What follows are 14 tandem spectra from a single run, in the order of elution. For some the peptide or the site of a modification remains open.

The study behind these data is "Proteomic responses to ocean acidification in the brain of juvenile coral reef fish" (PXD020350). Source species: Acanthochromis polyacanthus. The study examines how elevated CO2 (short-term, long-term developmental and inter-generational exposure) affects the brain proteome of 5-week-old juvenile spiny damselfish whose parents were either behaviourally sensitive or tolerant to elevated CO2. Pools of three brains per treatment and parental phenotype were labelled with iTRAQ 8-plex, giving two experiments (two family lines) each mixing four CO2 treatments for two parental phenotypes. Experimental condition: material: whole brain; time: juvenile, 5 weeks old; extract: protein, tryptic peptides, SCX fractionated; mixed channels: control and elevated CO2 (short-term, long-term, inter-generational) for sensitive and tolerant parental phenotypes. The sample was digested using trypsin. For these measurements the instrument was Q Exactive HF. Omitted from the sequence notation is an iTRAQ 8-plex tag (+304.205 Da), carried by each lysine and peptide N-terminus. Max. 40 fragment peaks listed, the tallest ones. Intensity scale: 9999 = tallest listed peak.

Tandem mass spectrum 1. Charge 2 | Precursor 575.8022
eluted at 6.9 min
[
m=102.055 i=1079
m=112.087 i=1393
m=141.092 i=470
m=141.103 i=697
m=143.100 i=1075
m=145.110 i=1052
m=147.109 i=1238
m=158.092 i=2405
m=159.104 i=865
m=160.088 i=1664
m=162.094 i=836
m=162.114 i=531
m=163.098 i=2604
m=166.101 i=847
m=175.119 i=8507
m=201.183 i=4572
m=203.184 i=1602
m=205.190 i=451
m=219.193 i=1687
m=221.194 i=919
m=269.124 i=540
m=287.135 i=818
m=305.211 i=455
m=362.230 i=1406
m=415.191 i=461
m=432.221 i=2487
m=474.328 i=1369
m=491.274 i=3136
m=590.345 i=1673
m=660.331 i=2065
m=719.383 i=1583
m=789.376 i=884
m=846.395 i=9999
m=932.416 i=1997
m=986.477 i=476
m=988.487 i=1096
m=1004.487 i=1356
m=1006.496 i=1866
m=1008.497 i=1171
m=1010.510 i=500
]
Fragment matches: no assignments
Assignment: no reliable match

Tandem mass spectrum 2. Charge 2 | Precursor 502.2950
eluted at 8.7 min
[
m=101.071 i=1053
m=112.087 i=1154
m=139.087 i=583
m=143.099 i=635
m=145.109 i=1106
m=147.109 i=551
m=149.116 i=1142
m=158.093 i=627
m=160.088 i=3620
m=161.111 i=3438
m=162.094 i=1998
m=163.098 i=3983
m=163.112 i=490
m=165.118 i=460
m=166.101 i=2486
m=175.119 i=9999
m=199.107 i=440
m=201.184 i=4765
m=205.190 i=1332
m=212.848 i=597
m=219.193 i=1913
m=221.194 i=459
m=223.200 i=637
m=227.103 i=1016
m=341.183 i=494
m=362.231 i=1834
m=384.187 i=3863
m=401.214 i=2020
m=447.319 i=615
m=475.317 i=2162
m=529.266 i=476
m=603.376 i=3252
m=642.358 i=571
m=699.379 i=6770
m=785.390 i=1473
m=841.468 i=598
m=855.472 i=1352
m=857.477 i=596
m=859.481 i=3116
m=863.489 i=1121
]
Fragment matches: no assignments
Assignment: no peptide assigned

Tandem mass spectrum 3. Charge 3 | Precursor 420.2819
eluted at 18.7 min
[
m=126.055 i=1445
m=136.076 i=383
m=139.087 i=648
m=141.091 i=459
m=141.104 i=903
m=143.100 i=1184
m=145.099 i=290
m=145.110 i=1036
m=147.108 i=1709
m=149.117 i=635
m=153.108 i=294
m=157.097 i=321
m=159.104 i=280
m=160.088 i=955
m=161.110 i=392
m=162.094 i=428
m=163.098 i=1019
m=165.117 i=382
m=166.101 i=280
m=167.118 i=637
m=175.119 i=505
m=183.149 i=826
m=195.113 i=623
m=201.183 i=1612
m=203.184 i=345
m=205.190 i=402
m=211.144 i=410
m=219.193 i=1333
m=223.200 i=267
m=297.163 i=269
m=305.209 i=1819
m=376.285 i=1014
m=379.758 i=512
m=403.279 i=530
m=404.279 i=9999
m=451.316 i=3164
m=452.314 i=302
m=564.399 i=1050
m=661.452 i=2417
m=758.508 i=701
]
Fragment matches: no assignments
Assignment: no confident match

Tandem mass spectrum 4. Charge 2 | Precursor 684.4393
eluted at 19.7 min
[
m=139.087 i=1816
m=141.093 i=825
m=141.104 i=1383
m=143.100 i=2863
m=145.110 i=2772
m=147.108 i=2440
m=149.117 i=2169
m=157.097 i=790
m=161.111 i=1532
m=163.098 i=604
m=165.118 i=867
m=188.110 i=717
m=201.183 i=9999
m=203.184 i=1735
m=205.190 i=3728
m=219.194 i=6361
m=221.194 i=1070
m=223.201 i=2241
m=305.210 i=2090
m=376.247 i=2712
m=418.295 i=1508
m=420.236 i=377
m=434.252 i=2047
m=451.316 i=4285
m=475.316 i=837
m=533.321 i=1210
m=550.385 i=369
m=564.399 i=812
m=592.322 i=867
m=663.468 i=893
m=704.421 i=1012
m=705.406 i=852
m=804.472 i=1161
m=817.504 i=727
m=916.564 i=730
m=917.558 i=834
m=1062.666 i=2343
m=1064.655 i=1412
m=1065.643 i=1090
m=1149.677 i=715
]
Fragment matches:
m/z 305.210: tag ion
m/z 434.252: b1
m/z 451.316: y1
m/z 564.399: y2
m/z 592.322: b3
m/z 663.468: y3
m/z 705.406: b4
m/z 804.472: b5
m/z 917.558: b6
Assignment: EASIVIK
Certainty: 70%

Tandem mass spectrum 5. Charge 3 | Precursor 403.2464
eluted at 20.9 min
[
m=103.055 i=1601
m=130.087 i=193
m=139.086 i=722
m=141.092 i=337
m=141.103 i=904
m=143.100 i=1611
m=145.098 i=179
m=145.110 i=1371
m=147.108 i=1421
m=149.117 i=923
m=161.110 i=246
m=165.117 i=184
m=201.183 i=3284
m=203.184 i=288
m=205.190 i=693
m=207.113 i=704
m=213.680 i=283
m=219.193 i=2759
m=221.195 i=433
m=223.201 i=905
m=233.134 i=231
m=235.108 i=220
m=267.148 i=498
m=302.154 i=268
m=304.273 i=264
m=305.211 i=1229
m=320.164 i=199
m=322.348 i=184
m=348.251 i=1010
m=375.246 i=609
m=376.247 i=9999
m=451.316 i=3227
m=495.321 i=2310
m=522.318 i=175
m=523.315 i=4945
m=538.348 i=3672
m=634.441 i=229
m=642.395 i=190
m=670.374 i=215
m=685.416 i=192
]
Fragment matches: no assignments
Assignment: not identified

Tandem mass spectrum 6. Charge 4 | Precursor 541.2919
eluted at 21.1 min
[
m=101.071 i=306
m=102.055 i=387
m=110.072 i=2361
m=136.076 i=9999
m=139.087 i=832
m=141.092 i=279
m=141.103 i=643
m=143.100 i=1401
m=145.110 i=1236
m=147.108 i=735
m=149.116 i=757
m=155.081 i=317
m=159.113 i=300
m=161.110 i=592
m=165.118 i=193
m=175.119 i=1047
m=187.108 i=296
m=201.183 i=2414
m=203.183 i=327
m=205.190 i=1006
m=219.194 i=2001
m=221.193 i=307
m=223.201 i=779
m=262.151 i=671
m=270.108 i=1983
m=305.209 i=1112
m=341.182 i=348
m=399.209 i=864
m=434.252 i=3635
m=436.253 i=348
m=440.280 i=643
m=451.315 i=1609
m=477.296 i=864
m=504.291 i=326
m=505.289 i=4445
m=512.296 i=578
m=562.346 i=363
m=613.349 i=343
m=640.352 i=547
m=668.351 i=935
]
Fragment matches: no assignments
Assignment: unassigned

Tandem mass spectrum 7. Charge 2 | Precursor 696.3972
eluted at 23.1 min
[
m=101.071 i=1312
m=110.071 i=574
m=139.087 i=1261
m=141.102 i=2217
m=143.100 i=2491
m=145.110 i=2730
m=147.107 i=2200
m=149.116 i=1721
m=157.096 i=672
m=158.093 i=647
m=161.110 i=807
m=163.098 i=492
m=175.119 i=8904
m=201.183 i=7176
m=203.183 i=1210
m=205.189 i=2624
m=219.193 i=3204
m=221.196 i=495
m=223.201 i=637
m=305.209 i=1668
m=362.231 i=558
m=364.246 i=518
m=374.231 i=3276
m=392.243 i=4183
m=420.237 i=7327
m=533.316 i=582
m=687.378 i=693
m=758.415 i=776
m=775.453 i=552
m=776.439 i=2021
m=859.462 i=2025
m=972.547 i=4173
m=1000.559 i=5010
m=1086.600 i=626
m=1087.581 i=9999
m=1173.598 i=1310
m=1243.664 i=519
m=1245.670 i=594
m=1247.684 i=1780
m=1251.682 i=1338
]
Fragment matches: no assignments
Assignment: unidentified

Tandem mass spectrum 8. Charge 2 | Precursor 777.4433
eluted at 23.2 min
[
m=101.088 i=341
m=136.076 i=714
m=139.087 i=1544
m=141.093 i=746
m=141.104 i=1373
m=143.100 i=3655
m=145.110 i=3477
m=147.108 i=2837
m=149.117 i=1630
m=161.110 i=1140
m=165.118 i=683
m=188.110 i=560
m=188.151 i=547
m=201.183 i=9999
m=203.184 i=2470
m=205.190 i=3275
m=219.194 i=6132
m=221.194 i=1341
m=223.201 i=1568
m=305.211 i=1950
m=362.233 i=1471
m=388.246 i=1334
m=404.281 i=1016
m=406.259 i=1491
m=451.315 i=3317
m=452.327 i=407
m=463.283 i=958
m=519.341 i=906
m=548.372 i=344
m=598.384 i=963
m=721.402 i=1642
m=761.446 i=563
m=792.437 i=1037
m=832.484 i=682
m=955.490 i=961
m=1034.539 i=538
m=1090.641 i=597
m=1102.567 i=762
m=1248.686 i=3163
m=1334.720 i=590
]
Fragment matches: no assignments
Assignment: no confident match
Some peaks fit a peptide that may have been co-isolated: TLSDAYFK (2+), giving y1 451.315, b2 519.341, y2 598.384, b4 721.402, y3 761.446, b5 792.437, y4 832.484, b7 1102.567

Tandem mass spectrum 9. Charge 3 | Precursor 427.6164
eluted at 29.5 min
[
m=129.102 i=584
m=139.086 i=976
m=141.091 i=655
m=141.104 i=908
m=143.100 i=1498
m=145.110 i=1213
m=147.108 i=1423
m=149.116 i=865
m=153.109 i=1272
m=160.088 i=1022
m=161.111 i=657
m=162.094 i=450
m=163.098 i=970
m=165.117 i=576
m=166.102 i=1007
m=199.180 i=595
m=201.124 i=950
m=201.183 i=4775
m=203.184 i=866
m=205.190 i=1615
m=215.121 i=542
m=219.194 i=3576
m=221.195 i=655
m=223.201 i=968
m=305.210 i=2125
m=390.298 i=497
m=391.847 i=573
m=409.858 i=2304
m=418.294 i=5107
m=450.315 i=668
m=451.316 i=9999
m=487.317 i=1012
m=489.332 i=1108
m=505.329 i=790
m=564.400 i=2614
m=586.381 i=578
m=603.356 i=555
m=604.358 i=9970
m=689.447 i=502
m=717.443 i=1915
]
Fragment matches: no assignments
Assignment: not identified

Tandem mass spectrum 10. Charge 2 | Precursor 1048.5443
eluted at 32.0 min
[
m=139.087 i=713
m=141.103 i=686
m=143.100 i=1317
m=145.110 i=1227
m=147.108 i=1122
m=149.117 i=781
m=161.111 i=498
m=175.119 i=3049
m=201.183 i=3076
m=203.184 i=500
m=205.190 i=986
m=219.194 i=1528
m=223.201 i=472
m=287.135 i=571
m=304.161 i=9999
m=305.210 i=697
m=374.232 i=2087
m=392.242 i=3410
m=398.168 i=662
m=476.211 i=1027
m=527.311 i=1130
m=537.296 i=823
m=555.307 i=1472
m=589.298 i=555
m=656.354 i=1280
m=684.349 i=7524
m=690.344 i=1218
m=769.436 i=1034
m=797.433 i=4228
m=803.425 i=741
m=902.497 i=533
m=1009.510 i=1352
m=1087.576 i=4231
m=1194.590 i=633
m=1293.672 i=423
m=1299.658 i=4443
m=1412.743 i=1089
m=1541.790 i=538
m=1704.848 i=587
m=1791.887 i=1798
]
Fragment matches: no assignments
Assignment: unassigned

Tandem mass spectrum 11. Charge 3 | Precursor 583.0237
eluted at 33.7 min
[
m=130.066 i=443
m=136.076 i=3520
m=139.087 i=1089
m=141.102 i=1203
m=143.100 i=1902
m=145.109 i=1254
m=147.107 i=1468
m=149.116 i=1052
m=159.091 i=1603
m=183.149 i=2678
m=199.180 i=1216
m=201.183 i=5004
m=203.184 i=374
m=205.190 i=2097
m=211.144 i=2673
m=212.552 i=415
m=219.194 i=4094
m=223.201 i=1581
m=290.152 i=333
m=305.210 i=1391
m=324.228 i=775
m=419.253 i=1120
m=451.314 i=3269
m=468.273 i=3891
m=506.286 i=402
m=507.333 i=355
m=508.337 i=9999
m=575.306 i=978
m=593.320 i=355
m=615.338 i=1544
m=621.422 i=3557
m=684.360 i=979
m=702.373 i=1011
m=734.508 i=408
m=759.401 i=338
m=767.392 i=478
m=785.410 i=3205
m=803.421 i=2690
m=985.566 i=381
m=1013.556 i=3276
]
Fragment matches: no assignments
Assignment: no reliable match

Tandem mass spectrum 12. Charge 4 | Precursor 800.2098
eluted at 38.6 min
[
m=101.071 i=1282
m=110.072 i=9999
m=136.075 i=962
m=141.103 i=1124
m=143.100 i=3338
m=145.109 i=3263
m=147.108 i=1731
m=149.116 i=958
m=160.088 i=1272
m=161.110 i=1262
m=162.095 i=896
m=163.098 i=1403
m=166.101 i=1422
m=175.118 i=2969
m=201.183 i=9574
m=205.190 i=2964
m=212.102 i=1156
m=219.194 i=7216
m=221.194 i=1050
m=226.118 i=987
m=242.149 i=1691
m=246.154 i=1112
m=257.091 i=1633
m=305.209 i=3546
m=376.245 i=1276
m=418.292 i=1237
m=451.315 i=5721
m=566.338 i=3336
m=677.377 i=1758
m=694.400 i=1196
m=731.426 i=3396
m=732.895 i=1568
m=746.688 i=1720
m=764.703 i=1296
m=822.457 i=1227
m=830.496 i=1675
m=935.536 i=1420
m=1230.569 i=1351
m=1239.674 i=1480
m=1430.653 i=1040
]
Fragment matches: no assignments
Assignment: none found

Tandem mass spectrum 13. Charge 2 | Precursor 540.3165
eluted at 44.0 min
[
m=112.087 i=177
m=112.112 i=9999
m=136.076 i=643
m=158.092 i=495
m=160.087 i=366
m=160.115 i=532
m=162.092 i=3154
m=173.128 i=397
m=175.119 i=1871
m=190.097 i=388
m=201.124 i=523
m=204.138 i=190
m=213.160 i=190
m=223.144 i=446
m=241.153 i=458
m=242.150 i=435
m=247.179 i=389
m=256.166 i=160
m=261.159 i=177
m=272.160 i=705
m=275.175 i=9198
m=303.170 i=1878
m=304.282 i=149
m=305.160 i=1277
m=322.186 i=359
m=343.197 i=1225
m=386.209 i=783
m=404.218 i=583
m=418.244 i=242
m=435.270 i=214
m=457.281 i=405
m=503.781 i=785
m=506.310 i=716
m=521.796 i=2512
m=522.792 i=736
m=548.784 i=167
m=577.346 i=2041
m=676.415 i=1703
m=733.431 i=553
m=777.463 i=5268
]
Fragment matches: no assignments
Assignment: unidentified

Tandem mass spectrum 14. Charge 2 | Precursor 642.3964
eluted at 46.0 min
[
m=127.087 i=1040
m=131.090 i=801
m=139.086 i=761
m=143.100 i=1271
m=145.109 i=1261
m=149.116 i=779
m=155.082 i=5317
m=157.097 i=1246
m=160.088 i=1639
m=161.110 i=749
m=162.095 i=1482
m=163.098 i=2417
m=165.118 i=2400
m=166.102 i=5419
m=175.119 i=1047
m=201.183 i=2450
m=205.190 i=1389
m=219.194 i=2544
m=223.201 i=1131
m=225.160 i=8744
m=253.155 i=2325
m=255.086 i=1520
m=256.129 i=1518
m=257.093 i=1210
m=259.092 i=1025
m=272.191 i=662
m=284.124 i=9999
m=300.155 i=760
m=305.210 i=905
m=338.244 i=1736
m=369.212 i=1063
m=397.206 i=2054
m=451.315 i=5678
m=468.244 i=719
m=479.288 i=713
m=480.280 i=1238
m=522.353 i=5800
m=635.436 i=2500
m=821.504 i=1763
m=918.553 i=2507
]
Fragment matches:
m/z 305.210: tag ion
m/z 451.315: y1
m/z 522.353: y2
m/z 635.436: y3
m/z 821.504: y5
Assignment: SAGELAK
Certainty: 60%